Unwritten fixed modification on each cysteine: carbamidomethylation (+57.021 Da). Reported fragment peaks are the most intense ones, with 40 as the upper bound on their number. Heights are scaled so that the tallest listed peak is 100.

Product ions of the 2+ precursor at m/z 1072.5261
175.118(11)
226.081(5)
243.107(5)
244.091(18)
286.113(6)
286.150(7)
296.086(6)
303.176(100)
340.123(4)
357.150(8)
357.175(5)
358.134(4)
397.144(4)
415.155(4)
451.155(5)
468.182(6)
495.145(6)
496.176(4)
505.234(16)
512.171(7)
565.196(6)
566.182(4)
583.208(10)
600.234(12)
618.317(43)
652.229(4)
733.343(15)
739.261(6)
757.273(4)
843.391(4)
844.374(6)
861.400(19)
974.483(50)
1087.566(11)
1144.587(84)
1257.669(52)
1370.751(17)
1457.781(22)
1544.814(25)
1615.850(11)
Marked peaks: 175.118 [y1] | 303.176 [y2] | 505.234 [y4] | 618.317 [y5] | 733.343 [y6] | 861.400 [y7] | 974.483 [y8] | 1087.566 [y9] | 1144.587 [y10] | 1257.669 [y11] | 1370.751 [y12] | 1457.781 [y13] | 1544.814 [y14] | 1615.850 [y15] | 244.091 [b2] | 358.134 [b3] | 415.155 [b4] | 600.234 [b6] | 286.150 [y2-NH3] | 843.391 [y7-H2O] | 844.374 [y7-NH3] | 226.081 [b2-H2O] | 340.123 [b3-H2O] | 397.144 [b4-H2O] | 512.171 [b5-NH3] | 583.208 [b6-NH3] | 757.273 [b8-NH3] | 243.107 [internal QN] | 286.113 [internal NGN] | 357.150 [internal NGNA] | 357.175 [internal IQD]
Match: DQNGNASSIIGIIQDISDQR [99%]
Monoisotopic mass: 2143.0505 Da
Precursor error: -6.0 ppm
Intensity explained: 93%
Species: Flavobacterium johnsoniae
Measured neutral mass: 2143.038 Da
Order not shown by the fragments: D1-Q2, S17-D18

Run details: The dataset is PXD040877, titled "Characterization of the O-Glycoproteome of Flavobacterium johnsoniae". The sample derives from Flavobacterium johnsoniae UW101. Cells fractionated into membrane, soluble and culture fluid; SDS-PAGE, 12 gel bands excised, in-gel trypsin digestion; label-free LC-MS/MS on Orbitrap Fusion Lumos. Conditions of this sample: strain: UW101; material: soluble fraction; extract: SDS-PAGE gel bands, trypsin digest. Digestion protease: trypsin. MS/MS acquired on Orbitrap Fusion Lumos.